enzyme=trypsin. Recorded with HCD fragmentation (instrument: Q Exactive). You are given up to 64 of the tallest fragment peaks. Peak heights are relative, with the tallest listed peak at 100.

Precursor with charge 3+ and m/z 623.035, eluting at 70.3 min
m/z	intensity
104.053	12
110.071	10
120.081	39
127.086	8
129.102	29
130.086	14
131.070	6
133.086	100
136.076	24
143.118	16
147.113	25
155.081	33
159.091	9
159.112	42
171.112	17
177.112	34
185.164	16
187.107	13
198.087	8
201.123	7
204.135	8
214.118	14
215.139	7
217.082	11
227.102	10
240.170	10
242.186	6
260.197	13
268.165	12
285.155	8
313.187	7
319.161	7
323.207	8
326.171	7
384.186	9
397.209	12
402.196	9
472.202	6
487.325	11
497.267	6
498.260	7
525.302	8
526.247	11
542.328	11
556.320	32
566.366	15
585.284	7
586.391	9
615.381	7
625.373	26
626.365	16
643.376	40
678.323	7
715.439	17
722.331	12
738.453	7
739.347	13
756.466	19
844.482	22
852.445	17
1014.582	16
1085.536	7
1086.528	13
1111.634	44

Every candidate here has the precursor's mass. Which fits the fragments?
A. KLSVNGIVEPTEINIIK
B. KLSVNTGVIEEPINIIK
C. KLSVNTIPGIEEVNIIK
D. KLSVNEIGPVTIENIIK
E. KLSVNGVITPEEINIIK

C = KLSVNTIPGIEEVNIIK.

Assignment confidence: confident
Identified fragments:
  147.113 y1 +K
  260.197 y2 +I
  487.325 y4 +NI
  586.391 y5 +V
  715.439 y6 +E
  844.482 y7 +E
  1014.582 y9 +GI
  1111.634 y10 +P
  556.320 y10^2+
  242.186 b2 +KL
  542.328 b5 +SVN
  643.376 b6 +T
  756.466 b7 +I
  129.102 y1-18
  130.086 y1-17
  525.302 b5-17
  313.187 b6-18^2+
  738.453 b7-18
  615.381 a6
  268.165 int(IPG)
  397.209 int(PGIE)
  402.196 int(SVNT)
  472.202 int(EEVN)
  526.247 int(PGIEE)